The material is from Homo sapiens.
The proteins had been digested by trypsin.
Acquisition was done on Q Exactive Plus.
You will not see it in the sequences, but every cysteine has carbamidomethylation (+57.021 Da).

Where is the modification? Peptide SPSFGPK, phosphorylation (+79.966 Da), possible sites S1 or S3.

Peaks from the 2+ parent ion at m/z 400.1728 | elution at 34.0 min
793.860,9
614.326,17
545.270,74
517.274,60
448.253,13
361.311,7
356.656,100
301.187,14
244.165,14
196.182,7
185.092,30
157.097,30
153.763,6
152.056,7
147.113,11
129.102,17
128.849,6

The answer is S3, corresponding to SPS(+79.97)FGPK. Supporting ion data: b2 at 185.092 and y6 2+ at 356.656. Fit: S3, not S1.

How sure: 99%
Annotation: 129.102: y1-H2O; 147.113: y1; 157.097: a2; 185.092: b2; 244.165: y2; 301.187: y3; 356.656: y6 2+; 448.253: y4; 517.274: y5-H3PO4; 614.326: y6-H3PO4